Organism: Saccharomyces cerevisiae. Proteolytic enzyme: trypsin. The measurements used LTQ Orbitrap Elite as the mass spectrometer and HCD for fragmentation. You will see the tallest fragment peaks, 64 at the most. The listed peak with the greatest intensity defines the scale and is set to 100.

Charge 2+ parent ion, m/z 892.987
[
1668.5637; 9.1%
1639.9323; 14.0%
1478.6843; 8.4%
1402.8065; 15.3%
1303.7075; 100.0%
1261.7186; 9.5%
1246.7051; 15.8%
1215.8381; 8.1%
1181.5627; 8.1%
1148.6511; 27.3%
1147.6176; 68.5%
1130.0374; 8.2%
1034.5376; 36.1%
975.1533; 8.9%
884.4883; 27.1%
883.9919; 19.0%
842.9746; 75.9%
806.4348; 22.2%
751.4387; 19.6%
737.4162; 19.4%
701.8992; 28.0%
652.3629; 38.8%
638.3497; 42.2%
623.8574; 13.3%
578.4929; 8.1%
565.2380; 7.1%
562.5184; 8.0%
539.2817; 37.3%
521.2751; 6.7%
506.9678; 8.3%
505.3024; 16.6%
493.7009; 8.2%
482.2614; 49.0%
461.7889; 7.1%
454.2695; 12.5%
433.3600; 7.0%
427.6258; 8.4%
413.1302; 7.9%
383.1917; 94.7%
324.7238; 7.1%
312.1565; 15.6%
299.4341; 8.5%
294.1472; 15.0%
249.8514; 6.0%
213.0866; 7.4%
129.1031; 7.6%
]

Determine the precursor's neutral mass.
1783.959 Da, where the mass equals 2 times (m/z − 1.00728).

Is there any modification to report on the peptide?
Yes. Mods: cyclisation to pyroglutamate on the N-terminus and succinylation on K9.

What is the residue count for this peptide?
Residue count: 16.

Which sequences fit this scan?
[Gln->pyro-Glu]-QTVAVGVIK[Succinyl]SVDKTEK - very high, 99%

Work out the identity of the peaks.
129.1031 [y1-H2O]; 213.0866 [b2]; 294.1472 [b3-H2O]; 312.1565 [b3]; 383.1917 [b4]; 454.2695 [a5]; 482.2614 [b5]; 505.3024 [y4]; 521.2751 [b6-H2O]; 539.2817 [b6]; 623.8574 [y10++]; 638.3497 [b7]; 652.3629 [y11++]; 701.8992 [y12++]; 737.4162 [y13++]; 751.4387 [b8]; 806.4348 [y7]; 883.9919 [precursor-H2O++]; 884.4883 [precursor-NH3++]; 1034.5376 [y8]; 1147.6176 [y9]; 1246.7051 [y10]; 1303.7075 [y11]; 1402.8065 [y12]

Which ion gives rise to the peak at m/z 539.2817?
Peak m/z 539.2817 -> b6: the first 6 residues (QTVAVG), charge 1+.

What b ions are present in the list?
b2, b3, b4, b5, b6, b7 and b8.

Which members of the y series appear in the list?
y4, y7, y8, y9, y10, y11, y12 and y13.

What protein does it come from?
Elongation factor 1-alpha (TEF1, P02994), residues 429 to 444.